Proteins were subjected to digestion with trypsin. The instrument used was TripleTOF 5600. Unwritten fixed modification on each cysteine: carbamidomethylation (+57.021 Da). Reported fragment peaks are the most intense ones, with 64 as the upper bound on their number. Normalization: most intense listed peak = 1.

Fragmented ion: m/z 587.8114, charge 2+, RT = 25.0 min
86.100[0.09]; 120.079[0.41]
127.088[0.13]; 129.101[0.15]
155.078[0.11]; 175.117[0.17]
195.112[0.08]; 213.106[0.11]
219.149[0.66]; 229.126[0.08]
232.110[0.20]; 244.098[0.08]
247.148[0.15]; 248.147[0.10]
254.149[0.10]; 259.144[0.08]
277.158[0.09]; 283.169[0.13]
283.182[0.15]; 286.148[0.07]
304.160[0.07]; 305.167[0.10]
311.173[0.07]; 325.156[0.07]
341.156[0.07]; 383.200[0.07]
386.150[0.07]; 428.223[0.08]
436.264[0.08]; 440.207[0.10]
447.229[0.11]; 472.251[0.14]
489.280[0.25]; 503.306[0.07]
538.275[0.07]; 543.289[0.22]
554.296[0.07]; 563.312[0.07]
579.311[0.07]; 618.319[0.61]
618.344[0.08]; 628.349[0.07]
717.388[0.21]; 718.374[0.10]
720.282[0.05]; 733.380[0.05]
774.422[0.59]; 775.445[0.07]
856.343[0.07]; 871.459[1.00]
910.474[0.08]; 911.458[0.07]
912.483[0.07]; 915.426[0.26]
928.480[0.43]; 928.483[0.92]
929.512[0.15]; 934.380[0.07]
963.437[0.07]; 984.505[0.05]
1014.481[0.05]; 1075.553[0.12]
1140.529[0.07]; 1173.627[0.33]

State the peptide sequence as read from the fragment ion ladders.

Precursor neutral mass is 1173.608 Da (m/z 587.8114, charge state 2+).

y series, reading in from the C-terminus, initial value water plus a proton (19.018):
y1 175.117: +156.099 = R
y ion 489.280: +314.163 = perhaps K + W (order unknown)
y ion 618.319: +129.039 = E
y ion 717.388: +99.069 = V
y ion 774.422: +57.034 = G
y ion 871.459: +97.037 = P
y ion 928.483: +57.024 = G
y ion 1075.553: +147.070 = F
What remains between the final y ion and the whole peptide (MH+)? 99.06 = V

b series | from N-terminus | start H+ (1.007):
b2 247.148: +246.141 = perhaps F + V (order unknown)
b3 304.160: +57.012 = G

From these steps alone: VFGPGVE<314.163>R.

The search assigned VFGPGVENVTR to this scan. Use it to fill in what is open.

314.163 = NVT (calculated 314.159)
Peptide mass: 1173.614 Da (calculated).

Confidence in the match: 99%
Peak labels:
- 120.079: imm F
- 175.117: y1
- 219.149: a2
- 247.148: b2
- 254.149: internal PGV
- 259.144: y2-17
- 304.160: b3
- 311.173: internal GPGV
- 472.251: y4-17
- 489.280: y4
- 538.275: y10^2
- 579.311: precursor-17^2
- 618.319: y5
- 717.388: y6
- 774.422: y7
- 871.459: y8
- 910.474: y9-18
- 911.458: y9-17
- 928.483: y9
- 1075.553: y10